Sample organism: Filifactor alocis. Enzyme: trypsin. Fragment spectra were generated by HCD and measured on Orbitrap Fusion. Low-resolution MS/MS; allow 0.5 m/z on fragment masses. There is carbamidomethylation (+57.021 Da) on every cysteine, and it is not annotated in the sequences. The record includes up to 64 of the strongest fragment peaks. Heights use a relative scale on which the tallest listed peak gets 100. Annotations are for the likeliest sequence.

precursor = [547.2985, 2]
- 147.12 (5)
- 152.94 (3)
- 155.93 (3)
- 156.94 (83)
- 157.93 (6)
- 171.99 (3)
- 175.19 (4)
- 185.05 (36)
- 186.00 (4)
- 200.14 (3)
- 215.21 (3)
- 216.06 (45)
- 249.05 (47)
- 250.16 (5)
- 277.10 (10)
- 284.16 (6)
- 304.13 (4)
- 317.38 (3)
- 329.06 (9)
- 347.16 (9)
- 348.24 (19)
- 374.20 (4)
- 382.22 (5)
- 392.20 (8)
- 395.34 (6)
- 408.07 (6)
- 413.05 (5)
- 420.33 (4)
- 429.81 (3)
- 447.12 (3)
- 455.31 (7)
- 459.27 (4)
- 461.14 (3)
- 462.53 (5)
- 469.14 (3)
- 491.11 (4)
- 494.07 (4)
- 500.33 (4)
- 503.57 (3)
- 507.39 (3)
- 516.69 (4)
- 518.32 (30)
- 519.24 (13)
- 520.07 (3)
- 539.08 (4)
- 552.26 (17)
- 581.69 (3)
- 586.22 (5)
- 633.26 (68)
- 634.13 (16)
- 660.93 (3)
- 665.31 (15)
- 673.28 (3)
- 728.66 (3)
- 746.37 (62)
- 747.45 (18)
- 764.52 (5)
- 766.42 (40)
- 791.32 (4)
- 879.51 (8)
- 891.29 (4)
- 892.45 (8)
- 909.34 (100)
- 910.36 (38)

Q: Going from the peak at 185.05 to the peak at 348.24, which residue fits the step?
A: The two peaks differ by 163.19; this matches tyrosine (Y), residue mass 163.06.

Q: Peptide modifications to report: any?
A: Nope.

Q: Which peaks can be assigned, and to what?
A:
147.12: y1 +K
347.16: y3 +SL
518.32: y5 +GN
633.26: y6 +D
746.37: y7 +L
909.34: y8 +Y
185.05: b2 +AI
348.24: b3 +Y
892.45: y8-NH3
156.94: a2
519.24: y5 M+1
634.13: y6 M+1
747.45: y7 M+1
910.36: y8 M+1

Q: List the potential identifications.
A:
#1 AIYLDGNSLK	firm

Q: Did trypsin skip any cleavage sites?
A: None were missed.

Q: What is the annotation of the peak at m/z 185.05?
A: The signal at m/z 185.05 corresponds to b2, namely the first 2 residues (AI), charge 1+.

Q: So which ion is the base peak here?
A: Peak at m/z 909.34, assigned y8: the last 8 residues (YLDGNSLK), charge 1+.

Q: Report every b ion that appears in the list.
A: b2 and b3.